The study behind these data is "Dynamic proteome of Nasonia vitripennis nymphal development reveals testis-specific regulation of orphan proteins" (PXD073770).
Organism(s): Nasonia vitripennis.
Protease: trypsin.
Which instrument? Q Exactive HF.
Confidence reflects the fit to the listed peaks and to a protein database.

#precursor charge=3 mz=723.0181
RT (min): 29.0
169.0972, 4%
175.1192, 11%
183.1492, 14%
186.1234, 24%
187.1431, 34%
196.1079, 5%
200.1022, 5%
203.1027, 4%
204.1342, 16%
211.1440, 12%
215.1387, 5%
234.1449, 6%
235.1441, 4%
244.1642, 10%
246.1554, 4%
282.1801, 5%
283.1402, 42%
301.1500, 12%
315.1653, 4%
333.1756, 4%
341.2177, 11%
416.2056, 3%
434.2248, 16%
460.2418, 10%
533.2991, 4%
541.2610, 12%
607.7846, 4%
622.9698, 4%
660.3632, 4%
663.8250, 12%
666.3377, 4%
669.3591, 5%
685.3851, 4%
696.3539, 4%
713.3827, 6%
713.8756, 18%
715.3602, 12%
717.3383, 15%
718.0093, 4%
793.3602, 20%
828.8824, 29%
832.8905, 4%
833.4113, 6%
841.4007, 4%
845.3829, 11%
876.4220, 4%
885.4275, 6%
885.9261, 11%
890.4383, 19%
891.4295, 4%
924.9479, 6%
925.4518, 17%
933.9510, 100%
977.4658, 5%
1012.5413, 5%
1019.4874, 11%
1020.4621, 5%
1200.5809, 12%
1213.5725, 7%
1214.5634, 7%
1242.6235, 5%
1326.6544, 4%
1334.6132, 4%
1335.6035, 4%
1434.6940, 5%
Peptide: DGKPLASGDLGHEGHYVTEGK
Assignment confidence: very strong
PTMs: none
Elemental formula: C93H143N27O33
Theoretical neutral mass: 2166.0342 Da
Backbone bonds with an ion: 15 of 20
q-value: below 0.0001
Measured neutral mass: 2166.032 Da
Residues whose order the peaks leave open: D1-K3, G8-D9, G11-H12, G20-K21
Fragment assignments:
ion	m/z
int. PL-CO	183.1492
y2-H2O	186.1234
y2	204.1342
int. PL	211.1440
int. PLA	282.1801
b3-H2O	283.1402
b3	301.1500
y3-H2O	315.1653
y3	333.1756
y4	434.2248
y5	533.2991
int. PLASGD	541.2610
y18^3+	622.9698
y12^2+	663.8250
b7	669.3591
y6	696.3539
p-NH3^3+	717.3383
y15^2+	793.3602
y16^2+	828.8824
y7	833.4113
b9	841.4007
y17-H2O^2+	876.4220
y17^2+	885.4275
y17^2+ iso1	885.9261
y8	890.4383
y18-H2O^2+	924.9479
y18-NH3^2+	925.4518
y18^2+	933.9510
y9	1019.4874
y11	1213.5725
y12	1326.6544
b14	1334.6132